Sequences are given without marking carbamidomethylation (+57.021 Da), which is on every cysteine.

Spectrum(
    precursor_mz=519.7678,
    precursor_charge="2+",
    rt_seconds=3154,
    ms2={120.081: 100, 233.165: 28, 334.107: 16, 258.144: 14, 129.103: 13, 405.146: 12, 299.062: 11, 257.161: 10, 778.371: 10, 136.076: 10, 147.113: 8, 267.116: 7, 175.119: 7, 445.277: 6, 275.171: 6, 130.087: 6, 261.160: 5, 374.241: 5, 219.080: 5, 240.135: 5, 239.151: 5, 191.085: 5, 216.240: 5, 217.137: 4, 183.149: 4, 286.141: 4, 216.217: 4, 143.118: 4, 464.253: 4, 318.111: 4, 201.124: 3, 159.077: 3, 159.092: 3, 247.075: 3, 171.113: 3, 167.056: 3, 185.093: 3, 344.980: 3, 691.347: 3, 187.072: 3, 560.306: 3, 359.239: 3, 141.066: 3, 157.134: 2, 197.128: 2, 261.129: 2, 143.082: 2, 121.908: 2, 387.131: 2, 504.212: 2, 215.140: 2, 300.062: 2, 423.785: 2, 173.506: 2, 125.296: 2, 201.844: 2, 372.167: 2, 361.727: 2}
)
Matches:
1) FLSMDAVQK (prob. 99%)
Mods: none; Chemical formula: C46H75N11O14S; Precursor error: -0.5 ppm; Bond coverage: 7 of 8; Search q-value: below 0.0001; Taxon: Proteus mirabilis
Labelled peaks: 120.081 F immonium | 129.103 y1-H2O | 130.087 y1-NH3 | 143.118 int AV-CO | 147.113 y1 | 159.077 int DA-CO | 171.113 int AV | 187.072 int DA | 191.085 int SM-CO | 201.124 int LS | 219.080 int SM | 233.165 a2 | 247.075 int MD | 257.161 y2-H2O | 258.144 y2-NH3 | 261.160 b2 | 275.171 y2 | 286.141 int DAV | 318.111 int MDA | 334.107 int SMD | 374.241 y3 | 405.146 int SMDA | 445.277 y4 | 560.306 y5 | 691.347 y6 | 778.371 y7

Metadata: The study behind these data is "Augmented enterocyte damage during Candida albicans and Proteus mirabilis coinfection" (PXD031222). Species listed for the study: Candida albicans and Proteus mirabilis HI4320. Recorded for this sample: strain: HI4320; medium: KBM cell culture medium; treatment: none (unconditioned medium); time: 5 h. Digestion was done with trypsin. Instrument used: Q Exactive HF.